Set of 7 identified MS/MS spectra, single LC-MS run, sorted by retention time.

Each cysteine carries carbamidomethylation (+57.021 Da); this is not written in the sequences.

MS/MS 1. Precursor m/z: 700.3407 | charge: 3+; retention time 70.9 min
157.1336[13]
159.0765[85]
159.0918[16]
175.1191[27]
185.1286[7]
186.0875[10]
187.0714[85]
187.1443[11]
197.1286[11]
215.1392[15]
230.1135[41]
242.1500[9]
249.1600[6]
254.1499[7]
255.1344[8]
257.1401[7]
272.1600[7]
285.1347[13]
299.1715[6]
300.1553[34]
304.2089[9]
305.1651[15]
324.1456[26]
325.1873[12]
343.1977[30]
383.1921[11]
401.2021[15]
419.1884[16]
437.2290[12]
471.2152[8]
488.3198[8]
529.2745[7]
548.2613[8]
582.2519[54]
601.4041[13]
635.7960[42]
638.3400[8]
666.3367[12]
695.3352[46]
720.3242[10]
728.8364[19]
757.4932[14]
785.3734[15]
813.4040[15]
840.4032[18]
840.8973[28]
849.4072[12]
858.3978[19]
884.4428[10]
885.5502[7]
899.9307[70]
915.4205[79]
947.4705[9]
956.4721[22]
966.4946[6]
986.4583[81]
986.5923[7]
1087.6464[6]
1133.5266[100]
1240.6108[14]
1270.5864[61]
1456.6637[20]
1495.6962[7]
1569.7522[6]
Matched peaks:
m/z 175.12: y1 +R
m/z 419.19: y3 +DE
m/z 582.25: y4 +Y
m/z 695.34: y5 +L
m/z 858.40: y6 +Y
m/z 915.42: y7 +G
m/z 986.46: y8 +A
m/z 1133.53: y9 +F
m/z 1270.59: y10 +H
m/z 635.80: y10^2
m/z 1456.66: y11 +W
m/z 728.84: y11^2
m/z 1569.75: y12 +L
m/z 785.37: y12^2
m/z 849.41: y13^2 +Q
m/z 899.93: y14^2 +T
m/z 956.47: y15^2 +L
m/z 187.07: b2 +DA
m/z 300.16: b3 +L
m/z 401.20: b4 +T
m/z 1240.61: b11
m/z 720.32: y11-NH3^2
m/z 840.90: y13-NH3^2
m/z 383.19: b4-H2O
m/z 947.47: b8-H2O
m/z 548.26: b9-NH3^2
m/z 159.08: a2
m/z 272.16: a3
m/z 157.13: internal AL-CO
m/z 185.13: internal AL
m/z 187.14: internal LT-CO
m/z 197.13: internal LT-H2O
m/z 215.14: internal LT
m/z 230.11: internal TQ
m/z 242.15: internal QL
m/z 257.14: internal HF-CO
m/z 285.13: internal HF
m/z 324.15: internal WH
m/z 325.19: internal LTQ-H2O
m/z 343.20: internal LTQ
m/z 437.23: internal LWH
m/z 471.22: internal WHF
m/z 529.27: internal TQLW
m/z 159.09: W immonium
Rank 1: DALTQLWHFAGYLYDER via the M+1 peak
Confidence: very strong

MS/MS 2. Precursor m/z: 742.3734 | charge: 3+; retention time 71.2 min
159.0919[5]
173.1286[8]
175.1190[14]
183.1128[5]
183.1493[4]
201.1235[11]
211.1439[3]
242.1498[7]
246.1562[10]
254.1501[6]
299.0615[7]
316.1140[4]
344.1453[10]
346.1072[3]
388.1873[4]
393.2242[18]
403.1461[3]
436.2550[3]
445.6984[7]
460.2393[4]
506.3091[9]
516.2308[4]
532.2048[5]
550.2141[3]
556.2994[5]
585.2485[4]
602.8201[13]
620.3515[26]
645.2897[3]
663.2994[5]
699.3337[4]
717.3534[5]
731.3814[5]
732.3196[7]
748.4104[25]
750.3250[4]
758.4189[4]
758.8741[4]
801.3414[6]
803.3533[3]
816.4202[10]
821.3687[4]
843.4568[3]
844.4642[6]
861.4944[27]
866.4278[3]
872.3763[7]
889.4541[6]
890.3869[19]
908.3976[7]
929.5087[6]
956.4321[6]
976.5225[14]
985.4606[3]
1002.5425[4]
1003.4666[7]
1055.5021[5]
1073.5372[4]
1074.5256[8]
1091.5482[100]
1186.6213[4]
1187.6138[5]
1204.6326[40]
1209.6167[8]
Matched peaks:
m/z 175.12: y1 +R
m/z 246.16: y2 +A
m/z 393.22: y3 +F
m/z 506.31: y4 +L
m/z 620.35: y5 +N
m/z 748.41: y6 +Q
m/z 861.49: y7 +L
m/z 976.52: y8 +D
m/z 1091.55: y9 +N[+0.9840]
m/z 1204.63: y10 +L
m/z 602.82: y10^2
m/z 201.12: b2 +LS
m/z 516.23: b5 +AED
m/z 663.30: b6 +F
m/z 750.33: b7 +S
m/z 821.37: b8 +A
m/z 908.40: b9 +S
m/z 731.38: y6-NH3
m/z 844.46: y7-NH3
m/z 1073.54: y9-H2O
m/z 1074.53: y9-NH3
m/z 1186.62: y10-H2O
m/z 1187.61: y10-NH3
m/z 183.11: b2-H2O
m/z 254.15: b3-H2O
m/z 645.29: b6-H2O
m/z 732.32: b7-H2O
m/z 803.35: b8-H2O
m/z 890.39: b9-H2O
m/z 1003.47: b10-H2O
m/z 173.13: a2
m/z 242.15: internal LQ
m/z 316.11: internal AED
m/z 344.15: internal LN[+0.9840]D
m/z 403.15: internal SAED
Rank 1: LSAEDFSASILN[+0.9840]DLQNLFAR
Confidence: very strong

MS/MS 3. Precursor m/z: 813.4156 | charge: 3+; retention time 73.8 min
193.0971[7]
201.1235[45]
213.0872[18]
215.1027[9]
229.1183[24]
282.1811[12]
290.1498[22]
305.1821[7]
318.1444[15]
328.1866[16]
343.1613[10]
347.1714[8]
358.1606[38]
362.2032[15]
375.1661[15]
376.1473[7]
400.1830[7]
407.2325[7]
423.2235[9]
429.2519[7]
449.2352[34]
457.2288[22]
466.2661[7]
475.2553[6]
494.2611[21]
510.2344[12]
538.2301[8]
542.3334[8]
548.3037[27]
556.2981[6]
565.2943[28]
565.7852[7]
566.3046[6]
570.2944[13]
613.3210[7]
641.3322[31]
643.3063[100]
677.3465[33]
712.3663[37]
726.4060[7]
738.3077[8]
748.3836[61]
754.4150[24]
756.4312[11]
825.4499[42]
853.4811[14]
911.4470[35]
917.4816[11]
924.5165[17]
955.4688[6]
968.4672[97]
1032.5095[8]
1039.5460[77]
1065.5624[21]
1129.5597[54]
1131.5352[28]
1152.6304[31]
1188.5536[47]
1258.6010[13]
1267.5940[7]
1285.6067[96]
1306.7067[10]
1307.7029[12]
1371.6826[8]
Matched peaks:
m/z 305.18: y3 +SAK
m/z 362.20: y4 +G
m/z 449.24: y5 +S
m/z 548.30: y6 +V
m/z 677.35: y7 +E
m/z 748.38: y8 +A
m/z 911.45: y9 +Y
m/z 968.47: y10 +G
m/z 1131.54: y11 +Y
m/z 1188.55: y12 +G
m/z 1285.61: y13 +P
m/z 643.31: y13^2
m/z 494.26: b5
m/z 565.29: b6 +A
m/z 712.37: b7 +F
m/z 825.45: b8 +L
m/z 924.52: b9 +V
m/z 1039.55: b10 +D
m/z 1152.63: b11 +L
m/z 1306.71: b13 +PG
m/z 201.12: y2-NH3
m/z 1267.59: y13-H2O
m/z 466.27: a5
m/z 213.09: internal PD
m/z 215.10: internal VD
m/z 229.12: internal DL
m/z 282.18: internal PLA
m/z 318.14: internal PGY
m/z 328.19: internal LVD
m/z 375.17: internal PGYG
m/z 423.22: internal PDPL
m/z 429.25: internal PLAF
m/z 475.26: internal FLVD
m/z 538.23: internal PGYGY
m/z 542.33: internal PLAFL
m/z 641.33: internal PDPLAF
m/z 1307.70: b13+i
Rank 1: APDPLAFLVDLPGYGYAEVSGSAK via the M+1 peak
Confidence: very strong

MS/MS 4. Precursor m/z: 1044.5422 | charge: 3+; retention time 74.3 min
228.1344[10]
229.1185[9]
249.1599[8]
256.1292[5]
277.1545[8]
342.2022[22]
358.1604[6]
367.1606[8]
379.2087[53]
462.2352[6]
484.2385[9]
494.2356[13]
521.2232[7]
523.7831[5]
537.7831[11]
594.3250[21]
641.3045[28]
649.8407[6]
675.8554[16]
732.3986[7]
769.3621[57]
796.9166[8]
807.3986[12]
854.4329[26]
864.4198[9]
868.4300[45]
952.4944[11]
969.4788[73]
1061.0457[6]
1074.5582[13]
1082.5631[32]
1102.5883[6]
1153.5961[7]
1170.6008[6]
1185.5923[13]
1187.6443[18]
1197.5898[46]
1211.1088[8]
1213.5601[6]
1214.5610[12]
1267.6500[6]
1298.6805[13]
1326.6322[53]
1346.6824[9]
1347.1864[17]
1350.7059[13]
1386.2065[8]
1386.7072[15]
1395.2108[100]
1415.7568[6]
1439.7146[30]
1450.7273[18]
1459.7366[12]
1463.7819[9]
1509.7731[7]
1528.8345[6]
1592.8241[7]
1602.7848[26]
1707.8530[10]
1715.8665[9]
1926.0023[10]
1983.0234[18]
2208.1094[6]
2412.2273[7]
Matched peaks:
m/z 379.21: y3 +GFR
m/z 494.24: y4 +D
m/z 641.30: y5 +F
m/z 769.36: y6 +Q
m/z 868.43: y7 +V
m/z 969.48: y8 +T
m/z 1082.56: y9 +L
m/z 1197.59: y10 +D
m/z 1326.63: y11 +E
m/z 1439.71: y12 +L
m/z 1602.78: y13 +Y
m/z 1715.87: y14 +L
m/z 1926.00: y16 +PI
m/z 1983.02: y17 +G
m/z 1153.60: y20^2 +VSH
m/z 1211.11: y21^2 +D
m/z 1267.65: y22^2 +I
m/z 1346.68: y24^2 +GT
m/z 1395.21: y25^2 +P
m/z 1459.74: y26^2 +E
m/z 342.20: b3 +IVE
m/z 1415.76: b14
m/z 1528.83: b15 +L
m/z 1386.21: y25-H2O^2
m/z 1386.71: y25-NH3^2
m/z 1450.73: y26-H2O^2
m/z 228.13: internal VQ
m/z 229.12: internal VE
m/z 249.16: internal LY-CO
m/z 256.13: internal PGT
m/z 277.15: internal LY
m/z 358.16: internal LED
m/z 484.24: internal PGTID
m/z 521.22: internal YLED
m/z 1347.19: y24^2+i
Rank 1: IVEPGTIDVSHGPILYLEDLTVQFDGFR via the M+1 peak
Confidence: very strong

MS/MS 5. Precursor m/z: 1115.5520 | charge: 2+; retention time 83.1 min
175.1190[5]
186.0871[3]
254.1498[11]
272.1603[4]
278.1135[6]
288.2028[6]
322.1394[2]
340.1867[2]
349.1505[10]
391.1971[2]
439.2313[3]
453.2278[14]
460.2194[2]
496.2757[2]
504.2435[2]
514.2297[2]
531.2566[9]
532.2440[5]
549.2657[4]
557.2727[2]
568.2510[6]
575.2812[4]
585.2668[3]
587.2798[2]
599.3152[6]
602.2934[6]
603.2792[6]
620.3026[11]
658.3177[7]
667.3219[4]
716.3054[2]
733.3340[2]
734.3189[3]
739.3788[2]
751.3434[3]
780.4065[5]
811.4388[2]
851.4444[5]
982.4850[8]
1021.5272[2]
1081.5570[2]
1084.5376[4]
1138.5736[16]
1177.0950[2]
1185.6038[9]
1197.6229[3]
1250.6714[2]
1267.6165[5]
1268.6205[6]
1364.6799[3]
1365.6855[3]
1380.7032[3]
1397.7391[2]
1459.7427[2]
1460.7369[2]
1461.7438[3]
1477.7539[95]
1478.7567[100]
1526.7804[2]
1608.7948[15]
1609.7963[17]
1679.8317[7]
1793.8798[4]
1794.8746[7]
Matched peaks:
m/z 175.12: y1 +R
m/z 453.23: y3 +FM
m/z 568.25: y4 +D
m/z 667.32: y5 +V
m/z 780.41: y6 +L
m/z 851.44: y7 +A
m/z 982.49: y8 +M
m/z 1081.56: y9 +V
m/z 1138.57: y10 +G
m/z 1267.62: y11 +E
m/z 1380.70: y12 +L
m/z 1477.75: y13 +P
m/z 739.38: y13^2
m/z 1608.79: y14 +M
m/z 1679.83: y15 +A
m/z 1793.88: y16 +N
m/z 272.16: b3 +ASI
m/z 549.27: b5 +YN
m/z 620.30: b6 +A
m/z 751.34: b7 +M
m/z 1459.74: y13-H2O
m/z 1460.74: y13-NH3
m/z 254.15: b3-H2O
m/z 531.26: b5-H2O
m/z 532.24: b5-NH3
m/z 602.29: b6-H2O
m/z 603.28: b6-NH3
m/z 733.33: b7-H2O
m/z 734.32: b7-NH3
m/z 186.09: internal NA
m/z 278.11: internal YN
m/z 340.19: internal PLE
m/z 349.15: internal YNA
m/z 391.20: internal IYN
m/z 496.28: internal PLEGV
m/z 1268.62: y11+i
m/z 1461.74: y13-NH3+i
m/z 1478.76: y13+i
m/z 1609.80: y14+i
m/z 1794.87: y16+i
Rank 1: ASIYNAMPLEGVMALVDFMR via the M+2 peak
Confidence: very strong

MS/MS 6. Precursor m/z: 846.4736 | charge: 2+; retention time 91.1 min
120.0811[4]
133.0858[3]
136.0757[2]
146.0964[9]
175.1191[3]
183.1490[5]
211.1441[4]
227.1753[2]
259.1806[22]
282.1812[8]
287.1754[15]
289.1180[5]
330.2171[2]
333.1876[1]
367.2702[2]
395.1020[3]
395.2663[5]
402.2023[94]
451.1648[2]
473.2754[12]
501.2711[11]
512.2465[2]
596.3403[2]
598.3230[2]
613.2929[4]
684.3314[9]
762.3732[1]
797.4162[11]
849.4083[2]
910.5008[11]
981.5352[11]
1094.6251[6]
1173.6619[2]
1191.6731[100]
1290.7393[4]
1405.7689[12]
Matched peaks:
m/z 175.12: y1 +R
m/z 512.25: y4 +SSY
m/z 613.29: y5 +T
m/z 684.33: y6 +A
m/z 797.42: y7 +L
m/z 910.50: y8 +I
m/z 981.54: y9 +A
m/z 1094.63: y10 +L
m/z 1191.67: y11 +P
m/z 596.34: y11^2
m/z 1290.74: y12 +V
m/z 1405.77: y13 +D
m/z 287.18: b2 +[+26.0157]-IF
m/z 402.20: b3 +D
m/z 501.27: b4 +V
m/z 598.32: b5 +P
m/z 1173.66: y11-H2O
m/z 259.18: a2
m/z 473.28: a4
m/z 183.15: internal PL-CO
m/z 211.14: internal PL
m/z 227.18: internal IL
m/z 282.18: internal PLA
m/z 395.27: internal PLAI
m/z 120.08: F immonium
m/z 136.08: Y immonium
Rank 1: [+26.0157]-IFDVPLAILATSSYR
Confidence: strong

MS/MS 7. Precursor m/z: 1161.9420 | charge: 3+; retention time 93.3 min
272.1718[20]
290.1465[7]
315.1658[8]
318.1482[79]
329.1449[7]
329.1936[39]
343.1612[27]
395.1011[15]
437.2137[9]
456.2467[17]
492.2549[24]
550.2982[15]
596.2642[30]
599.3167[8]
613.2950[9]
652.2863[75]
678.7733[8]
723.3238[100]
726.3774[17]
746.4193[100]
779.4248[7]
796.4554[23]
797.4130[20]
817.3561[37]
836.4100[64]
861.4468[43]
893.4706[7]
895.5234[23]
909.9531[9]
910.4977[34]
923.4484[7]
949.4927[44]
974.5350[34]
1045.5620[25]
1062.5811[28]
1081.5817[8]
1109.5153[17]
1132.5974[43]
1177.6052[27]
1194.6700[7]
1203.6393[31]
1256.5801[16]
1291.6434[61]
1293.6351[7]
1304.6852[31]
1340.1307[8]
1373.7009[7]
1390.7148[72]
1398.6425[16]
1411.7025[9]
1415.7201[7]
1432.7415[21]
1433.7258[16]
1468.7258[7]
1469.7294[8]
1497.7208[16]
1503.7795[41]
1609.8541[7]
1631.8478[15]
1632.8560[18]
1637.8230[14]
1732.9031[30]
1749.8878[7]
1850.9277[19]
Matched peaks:
m/z 272.17: y2 +PR
m/z 329.19: y3 +G
m/z 492.25: y4 +Y
m/z 652.29: y5 +C
m/z 723.32: y6 +A
m/z 836.41: y7 +L
m/z 949.49: y8 +L
m/z 1062.58: y9 +L
m/z 1177.61: y10 +D
m/z 1291.64: y11 +N
m/z 1390.71: y12 +V
m/z 1631.85: y14 +QI
m/z 1732.90: y15 +T
m/z 613.30: b7
m/z 726.38: b8 +I
m/z 797.41: b9 +A
m/z 910.50: b10 +L
m/z 1411.70: b15
m/z 1468.73: b16 +G
m/z 1749.89: b19 +PAI
m/z 1850.93: b20 +T
m/z 1373.70: y12-NH3
m/z 596.26: b7-NH3
m/z 893.47: b10-NH3
m/z 329.14: internal VND
m/z 343.16: internal NDL
m/z 456.25: internal NDLL
m/z 1469.73: b16+i
m/z 1632.86: y14+i
Rank 1: GLGNDGVIALSIDDAGPAITQIVNDLLLACYGPR via the M+2 peak
Confidence: very strong

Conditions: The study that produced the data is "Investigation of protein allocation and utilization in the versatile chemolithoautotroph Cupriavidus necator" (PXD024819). This sample is of Cupriavidus necator H16 origin. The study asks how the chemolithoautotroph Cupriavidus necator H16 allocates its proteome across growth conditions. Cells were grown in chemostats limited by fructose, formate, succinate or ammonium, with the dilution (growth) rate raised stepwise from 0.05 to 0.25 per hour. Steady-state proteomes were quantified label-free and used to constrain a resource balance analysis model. The sample: strain: H16 (DSM 428); genome: GCA_000009285.2; material: whole cells; setting: chemostat steady state; medium: minimal medium, ammonium limitation (fructose carbon source); dilution rate: 0.25 per hour. Cleaved with trypsin. Mass spectrometer: Q Exactive HF. Fragmentation method: HCD.